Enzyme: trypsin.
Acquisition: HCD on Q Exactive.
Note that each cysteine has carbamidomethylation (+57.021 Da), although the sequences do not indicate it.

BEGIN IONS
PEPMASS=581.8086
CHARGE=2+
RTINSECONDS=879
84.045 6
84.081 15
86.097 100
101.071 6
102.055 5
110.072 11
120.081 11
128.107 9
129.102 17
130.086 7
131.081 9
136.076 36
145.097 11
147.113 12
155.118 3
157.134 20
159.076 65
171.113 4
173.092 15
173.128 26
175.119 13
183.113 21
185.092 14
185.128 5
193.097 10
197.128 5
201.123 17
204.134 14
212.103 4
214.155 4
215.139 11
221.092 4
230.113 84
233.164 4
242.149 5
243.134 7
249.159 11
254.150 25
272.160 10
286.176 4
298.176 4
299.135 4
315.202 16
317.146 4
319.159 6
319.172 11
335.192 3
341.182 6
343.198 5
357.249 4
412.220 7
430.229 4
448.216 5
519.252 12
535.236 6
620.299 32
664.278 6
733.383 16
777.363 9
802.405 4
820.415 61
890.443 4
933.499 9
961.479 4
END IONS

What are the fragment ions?
175.119 is y1, 319.172 is y3, 448.216 is y4, 519.252 is y5, 620.299 is y6, 733.383 is y7, 820.415 is y8, 933.499 is y9, 159.076 is b2, 230.113 is b3, 343.198 is b4, 430.229 is b5, 802.405 is y8-H2O, 212.103 is b3-H2O, 412.220 is b5-H2O, 131.081 is a2, 315.202 is a4, 145.097 is internal-TA-CO, 157.134 is internal-AI-CO, 173.092 is internal-TA, 173.128 is internal-IS-CO, 183.113 is internal-IS-H2O, 185.128 is internal-AI, 197.128 is internal-LT-H2O, 201.123 is internal-IS, 215.139 is internal-LT, 242.149 is internal-GAI, 254.150 is internal-AIS-H2O, 272.160 is internal-AIS, 286.176 is internal-LTA, 84.045 is imm. E-H2O, 86.097 is imm. L/I, 102.055 is imm. E

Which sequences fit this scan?
TGAISLTAEGSR (confidence 0.99)